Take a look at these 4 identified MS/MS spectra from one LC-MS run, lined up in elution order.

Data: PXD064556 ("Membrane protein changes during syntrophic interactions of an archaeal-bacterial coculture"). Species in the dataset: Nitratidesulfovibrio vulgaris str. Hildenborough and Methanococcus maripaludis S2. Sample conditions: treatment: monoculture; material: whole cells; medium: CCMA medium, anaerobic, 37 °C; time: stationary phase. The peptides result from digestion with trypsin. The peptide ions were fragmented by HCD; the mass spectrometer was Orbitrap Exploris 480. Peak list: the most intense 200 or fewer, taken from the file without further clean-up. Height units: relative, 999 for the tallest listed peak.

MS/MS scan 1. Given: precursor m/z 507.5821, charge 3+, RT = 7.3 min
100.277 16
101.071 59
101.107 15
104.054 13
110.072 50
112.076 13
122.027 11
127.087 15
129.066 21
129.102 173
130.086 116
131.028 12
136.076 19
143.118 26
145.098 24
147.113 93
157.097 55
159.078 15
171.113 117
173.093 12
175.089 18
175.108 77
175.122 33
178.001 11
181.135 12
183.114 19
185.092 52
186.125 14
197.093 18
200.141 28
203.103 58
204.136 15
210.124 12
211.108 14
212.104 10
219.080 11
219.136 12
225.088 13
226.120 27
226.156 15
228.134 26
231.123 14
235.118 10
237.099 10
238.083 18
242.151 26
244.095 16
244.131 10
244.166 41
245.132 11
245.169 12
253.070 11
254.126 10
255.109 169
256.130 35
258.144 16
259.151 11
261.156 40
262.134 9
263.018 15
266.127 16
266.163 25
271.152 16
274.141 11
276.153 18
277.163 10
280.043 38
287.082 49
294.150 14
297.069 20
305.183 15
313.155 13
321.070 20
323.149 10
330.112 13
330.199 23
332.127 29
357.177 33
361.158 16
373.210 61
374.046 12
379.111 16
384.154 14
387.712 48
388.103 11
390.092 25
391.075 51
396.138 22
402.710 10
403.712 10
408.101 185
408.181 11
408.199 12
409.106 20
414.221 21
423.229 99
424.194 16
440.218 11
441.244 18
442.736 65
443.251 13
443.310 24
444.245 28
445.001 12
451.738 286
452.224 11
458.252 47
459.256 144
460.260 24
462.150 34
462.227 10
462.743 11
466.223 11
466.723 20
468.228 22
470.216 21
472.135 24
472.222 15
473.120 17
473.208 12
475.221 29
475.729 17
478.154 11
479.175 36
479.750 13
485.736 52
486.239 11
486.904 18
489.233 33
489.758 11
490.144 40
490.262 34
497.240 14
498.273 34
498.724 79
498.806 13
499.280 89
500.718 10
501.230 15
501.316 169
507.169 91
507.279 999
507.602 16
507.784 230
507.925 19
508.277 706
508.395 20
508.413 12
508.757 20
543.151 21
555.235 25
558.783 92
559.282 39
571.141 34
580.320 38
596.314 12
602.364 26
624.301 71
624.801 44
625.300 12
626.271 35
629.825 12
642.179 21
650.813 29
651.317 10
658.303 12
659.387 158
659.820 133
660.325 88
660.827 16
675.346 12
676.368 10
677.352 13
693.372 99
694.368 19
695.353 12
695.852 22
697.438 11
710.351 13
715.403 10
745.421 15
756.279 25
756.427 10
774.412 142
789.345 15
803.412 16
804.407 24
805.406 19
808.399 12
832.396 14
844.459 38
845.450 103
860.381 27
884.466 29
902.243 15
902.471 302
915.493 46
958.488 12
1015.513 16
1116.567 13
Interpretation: TTAMTGHQPHPGTGK, probability 0.98
Precursor mass error: +2.8 ppm
Share of listed intensity explained: 21%
Identified fragments:
y1+	147.113
y2+	204.136
y3+	305.183
y5+	459.256
y6+	596.314
y7+	693.372
y9+	958.488
y9++	479.750
y10+	1015.513
y11+	1116.567
y11++	558.783
y12++	624.301
y13++	659.820
y13+++	440.218
y14++	710.351
b2+	203.103
b3+	274.141
y1-H2O+	129.102
y1-NH3+	130.086
y2-H2O+	186.125
y4-NH3++	173.093
y5-H2O+	441.244
y8-H2O+	803.412
y8-NH3+	804.407
y8-NH3++	402.710
y13-H2O++	650.813
b2-H2O+	185.092
b3-H2O+	256.130
a2+	175.108
internal-GHQ	323.149
internal-AMTG	361.158
internal-TGHQ	424.194
imm. Q	101.071
imm. K	101.107
imm. M	104.054
imm. H	110.072
y5+ isotope	460.260
y11++ isotope	559.282
y12++ isotope	624.801
y12++ 2nd isotope	625.300
y13-H2O++ isotope	651.317
y13++ isotope	660.325
y13++ 2nd isotope	660.827
y8-NH3+ isotope	805.406

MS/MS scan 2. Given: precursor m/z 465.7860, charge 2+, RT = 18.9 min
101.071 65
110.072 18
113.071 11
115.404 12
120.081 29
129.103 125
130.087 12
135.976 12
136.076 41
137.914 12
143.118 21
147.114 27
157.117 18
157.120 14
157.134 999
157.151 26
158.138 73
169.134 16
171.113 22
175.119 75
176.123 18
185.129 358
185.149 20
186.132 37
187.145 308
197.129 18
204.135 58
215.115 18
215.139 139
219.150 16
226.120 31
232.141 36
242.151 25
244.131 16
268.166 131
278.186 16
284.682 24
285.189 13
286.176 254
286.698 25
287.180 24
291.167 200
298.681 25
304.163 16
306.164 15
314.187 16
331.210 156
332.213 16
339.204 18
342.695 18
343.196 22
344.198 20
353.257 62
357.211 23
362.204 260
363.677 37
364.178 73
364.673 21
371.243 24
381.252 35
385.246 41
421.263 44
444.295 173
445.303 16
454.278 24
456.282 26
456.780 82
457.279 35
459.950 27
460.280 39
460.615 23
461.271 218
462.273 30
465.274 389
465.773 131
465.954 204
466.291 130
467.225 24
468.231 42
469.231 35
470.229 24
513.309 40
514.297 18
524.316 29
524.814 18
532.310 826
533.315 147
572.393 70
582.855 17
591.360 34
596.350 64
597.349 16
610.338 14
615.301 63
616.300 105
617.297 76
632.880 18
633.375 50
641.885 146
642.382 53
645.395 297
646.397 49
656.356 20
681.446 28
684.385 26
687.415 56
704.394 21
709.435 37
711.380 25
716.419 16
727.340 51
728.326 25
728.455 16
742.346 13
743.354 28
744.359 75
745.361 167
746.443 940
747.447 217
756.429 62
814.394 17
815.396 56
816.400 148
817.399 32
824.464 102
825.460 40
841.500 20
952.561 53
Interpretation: AITIAVASGK, probability 0.99
Precursor mass error: +3.1 ppm
Share of listed intensity explained: 54%
Identified fragments:
y1+	147.114
y2+	204.135
y3+	291.167
y4+	362.204
y5+	461.271
y6+	532.310
y7+	645.395
y8+	746.443
b2+	185.129
b3+	286.176
y1-H2O+	129.103
y1-NH3+	130.087
y6-H2O+	514.297
y9-H2O++	421.263
b3-H2O+	268.166
b4-H2O+	381.252
a2+	157.134
precursor-H2O++	456.780
internal-AV-CO	143.118
internal-AV	171.113
internal-AVA	242.151
internal-TIAV	385.246
a2+ isotope	158.138
b2+ isotope	186.132
b3+ isotope	287.180
precursor-H2O++ isotope	457.279
y5+ isotope	462.273
y6+ isotope	533.315
y7+ isotope	646.397
y8+ isotope	747.447
Another precursor seems to contribute: LTRPQLDKIVGR/3 at m/z 465.95, with y1+ 175.119, b2+ 215.139, y2+ 232.141, y3+ 331.210, b3+ 371.243, y4+ 444.295, y5+ 572.393, b5+ 596.350, y6+ 687.415, b6+ 709.435, b7+ 824.464, b8+ 952.561

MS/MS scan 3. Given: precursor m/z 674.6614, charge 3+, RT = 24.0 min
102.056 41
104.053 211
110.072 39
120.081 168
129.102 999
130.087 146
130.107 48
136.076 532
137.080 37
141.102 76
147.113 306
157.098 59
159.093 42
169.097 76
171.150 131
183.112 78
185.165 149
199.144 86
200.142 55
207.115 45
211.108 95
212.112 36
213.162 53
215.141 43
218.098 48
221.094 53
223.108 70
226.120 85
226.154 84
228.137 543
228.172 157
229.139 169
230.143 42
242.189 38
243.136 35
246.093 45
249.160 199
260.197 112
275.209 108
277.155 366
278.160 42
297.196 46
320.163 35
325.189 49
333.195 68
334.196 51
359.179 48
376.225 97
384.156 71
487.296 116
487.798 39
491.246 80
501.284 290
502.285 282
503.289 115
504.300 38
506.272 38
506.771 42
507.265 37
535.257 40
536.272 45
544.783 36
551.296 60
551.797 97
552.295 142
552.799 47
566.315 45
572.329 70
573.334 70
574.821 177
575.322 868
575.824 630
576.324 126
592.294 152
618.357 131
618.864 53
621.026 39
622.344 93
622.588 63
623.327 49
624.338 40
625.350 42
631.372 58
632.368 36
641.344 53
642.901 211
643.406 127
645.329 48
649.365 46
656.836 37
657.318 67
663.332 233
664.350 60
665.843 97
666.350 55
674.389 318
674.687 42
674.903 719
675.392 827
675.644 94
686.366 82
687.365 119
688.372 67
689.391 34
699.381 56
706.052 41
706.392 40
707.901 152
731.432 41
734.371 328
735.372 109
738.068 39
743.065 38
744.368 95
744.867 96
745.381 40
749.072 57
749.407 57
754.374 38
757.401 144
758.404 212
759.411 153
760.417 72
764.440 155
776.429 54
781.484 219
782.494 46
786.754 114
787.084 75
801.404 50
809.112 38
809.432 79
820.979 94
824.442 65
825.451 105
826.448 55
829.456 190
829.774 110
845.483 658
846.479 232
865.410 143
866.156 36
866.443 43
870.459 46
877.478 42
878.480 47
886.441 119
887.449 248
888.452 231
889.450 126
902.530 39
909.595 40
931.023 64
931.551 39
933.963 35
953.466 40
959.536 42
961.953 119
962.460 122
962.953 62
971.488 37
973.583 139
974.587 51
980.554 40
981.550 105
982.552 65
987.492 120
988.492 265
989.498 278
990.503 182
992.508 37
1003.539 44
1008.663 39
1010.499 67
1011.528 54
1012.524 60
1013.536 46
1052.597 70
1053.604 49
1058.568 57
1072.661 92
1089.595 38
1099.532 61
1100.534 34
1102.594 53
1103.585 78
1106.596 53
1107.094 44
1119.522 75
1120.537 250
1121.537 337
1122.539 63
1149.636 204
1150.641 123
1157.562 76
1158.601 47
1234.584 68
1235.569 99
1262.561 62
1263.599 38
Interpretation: VGYTNPKYSFMAATTNEK, probability 0.99
Precursor mass error: +2.9 ppm
Share of listed intensity explained: 19%
Identified fragments:
y1+	147.113
y4+	491.246
y5+	592.294
y6+	663.332
y7+	734.371
y8+	865.410
y11+	1262.561
y13++	744.368
y17++	961.953
b2+	157.098
b3+	320.163
b5+	535.257
b9+	1010.499
b10+	1157.562
y1-NH3+	130.087
y6-H2O+	645.329
y7-NH3++	359.179
a2+	129.102
imm. E	102.056
imm. M	104.053
imm. F	120.081
imm. Y	136.076
a2+ isotope	130.107
imm. Y isotope	137.080
y7+ isotope	735.372
y13++ isotope	744.867
y17++ isotope	962.460
y17++ 2nd isotope	962.953
Another precursor seems to contribute: INMTEANAPAWK/2 at m/z 673.34, with b2+ 228.137, y2+ 333.195, y4+ 501.284, y6+ 686.366, y7+ 757.401, y8+ 886.441, y9+ 987.492

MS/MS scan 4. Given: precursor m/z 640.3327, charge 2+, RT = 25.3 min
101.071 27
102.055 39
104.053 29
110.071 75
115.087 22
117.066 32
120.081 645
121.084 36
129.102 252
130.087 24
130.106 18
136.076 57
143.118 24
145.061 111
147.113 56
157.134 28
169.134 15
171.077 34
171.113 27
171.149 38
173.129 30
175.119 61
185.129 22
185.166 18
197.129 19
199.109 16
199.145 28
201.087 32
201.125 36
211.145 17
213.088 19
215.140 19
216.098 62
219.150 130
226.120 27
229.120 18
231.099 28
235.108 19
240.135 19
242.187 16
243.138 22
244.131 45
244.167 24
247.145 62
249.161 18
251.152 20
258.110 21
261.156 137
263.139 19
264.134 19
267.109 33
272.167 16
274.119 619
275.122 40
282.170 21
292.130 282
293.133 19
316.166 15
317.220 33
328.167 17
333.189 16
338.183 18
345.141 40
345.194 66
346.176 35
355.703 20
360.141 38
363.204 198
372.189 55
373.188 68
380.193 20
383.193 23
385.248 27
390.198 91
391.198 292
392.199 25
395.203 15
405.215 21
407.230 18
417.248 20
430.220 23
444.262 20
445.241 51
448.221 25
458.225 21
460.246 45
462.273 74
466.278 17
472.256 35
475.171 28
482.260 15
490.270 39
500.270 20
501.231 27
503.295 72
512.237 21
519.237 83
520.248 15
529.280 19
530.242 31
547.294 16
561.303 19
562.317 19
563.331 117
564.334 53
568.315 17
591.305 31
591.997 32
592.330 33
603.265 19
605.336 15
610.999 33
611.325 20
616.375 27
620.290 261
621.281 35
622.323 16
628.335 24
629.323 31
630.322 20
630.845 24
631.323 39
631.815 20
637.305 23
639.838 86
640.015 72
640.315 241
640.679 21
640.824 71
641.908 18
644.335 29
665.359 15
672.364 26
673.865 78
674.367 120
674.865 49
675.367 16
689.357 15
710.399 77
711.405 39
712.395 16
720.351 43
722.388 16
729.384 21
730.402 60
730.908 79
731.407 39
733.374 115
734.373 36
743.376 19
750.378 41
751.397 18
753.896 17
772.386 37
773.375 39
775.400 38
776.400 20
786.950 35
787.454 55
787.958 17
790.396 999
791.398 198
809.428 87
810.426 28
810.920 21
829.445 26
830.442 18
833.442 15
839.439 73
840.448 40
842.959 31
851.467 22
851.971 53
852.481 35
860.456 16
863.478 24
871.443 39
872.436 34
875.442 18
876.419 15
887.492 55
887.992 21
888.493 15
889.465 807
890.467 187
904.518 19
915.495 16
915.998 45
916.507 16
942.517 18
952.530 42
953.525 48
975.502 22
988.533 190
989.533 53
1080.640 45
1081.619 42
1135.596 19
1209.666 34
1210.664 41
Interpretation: GSFVVGITEENK, probability 0.99
Precursor mass error: +4.1 ppm
Share of listed intensity explained: 59%
Identified fragments:
y1+	147.113
y2+	261.156
y3+	390.198
y4+	519.237
y5+	620.290
y6+	733.374
y7+	790.396
y8+	889.465
y9+	988.533
y10+	1135.596
b2+	145.061
b3+	292.130
b4+	391.198
b5+	490.270
b6+	547.294
y1-H2O+	129.102
y1-NH3+	130.087
y2-NH3+	244.131
y3-H2O+	372.189
y4-H2O+	501.231
y5-NH3+	603.265
y7-H2O+	772.386
y7-NH3+	773.375
b3-H2O+	274.119
b4-H2O+	373.188
b5-H2O+	472.256
b6-H2O+	529.280
a2+	117.066
a3+	264.134
a4+	363.204
a5+	462.273
precursor-H2O++	631.323
precursor-NH3++	631.815
internal-GI-CO	143.118
internal-GI	171.113
internal-VV-CO	171.149
internal-IT-H2O	197.129
internal-VV	199.145
internal-TE-H2O	213.088
internal-IT	215.140
internal-FV-CO	219.150
internal-TE	231.099
internal-SF	235.108
internal-FV	247.145
internal-TEE	360.141
imm. E	102.055
imm. F	120.081
imm. F isotope	121.084
y1-H2O+ isotope	130.106
b3-H2O+ isotope	275.122
b3+ isotope	293.133
b4+ isotope	392.199
y6+ isotope	734.373
y7+ isotope	791.398
y8+ isotope	890.467
y9+ isotope	989.533